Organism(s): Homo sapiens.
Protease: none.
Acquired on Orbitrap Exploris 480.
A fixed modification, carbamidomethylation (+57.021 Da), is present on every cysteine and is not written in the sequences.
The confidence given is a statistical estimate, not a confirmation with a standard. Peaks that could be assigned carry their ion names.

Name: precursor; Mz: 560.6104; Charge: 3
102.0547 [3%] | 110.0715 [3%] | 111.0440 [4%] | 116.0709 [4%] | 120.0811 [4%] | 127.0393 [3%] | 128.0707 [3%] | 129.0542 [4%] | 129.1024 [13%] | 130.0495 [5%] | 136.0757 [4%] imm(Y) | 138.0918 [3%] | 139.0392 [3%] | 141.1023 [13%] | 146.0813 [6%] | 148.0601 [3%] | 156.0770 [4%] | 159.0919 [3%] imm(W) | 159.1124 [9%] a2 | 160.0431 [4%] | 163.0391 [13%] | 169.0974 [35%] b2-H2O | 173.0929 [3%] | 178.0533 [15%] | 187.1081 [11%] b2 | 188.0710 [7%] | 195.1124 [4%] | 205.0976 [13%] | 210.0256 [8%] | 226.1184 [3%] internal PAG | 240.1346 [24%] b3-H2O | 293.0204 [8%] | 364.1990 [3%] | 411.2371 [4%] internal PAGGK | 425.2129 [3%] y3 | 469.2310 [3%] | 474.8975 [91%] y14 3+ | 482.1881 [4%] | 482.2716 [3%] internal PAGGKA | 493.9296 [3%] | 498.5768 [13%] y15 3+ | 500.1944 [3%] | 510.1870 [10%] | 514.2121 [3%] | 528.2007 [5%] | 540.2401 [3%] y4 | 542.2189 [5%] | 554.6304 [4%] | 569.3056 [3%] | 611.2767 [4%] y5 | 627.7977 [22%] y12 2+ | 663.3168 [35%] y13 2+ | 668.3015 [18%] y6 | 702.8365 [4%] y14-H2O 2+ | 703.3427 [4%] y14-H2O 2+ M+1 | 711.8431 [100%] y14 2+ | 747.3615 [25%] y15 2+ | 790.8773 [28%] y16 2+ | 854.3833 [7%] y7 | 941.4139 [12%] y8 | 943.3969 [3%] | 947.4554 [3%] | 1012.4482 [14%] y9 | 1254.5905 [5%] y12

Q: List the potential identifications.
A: VSAPAGGKASWGADRSY (99%)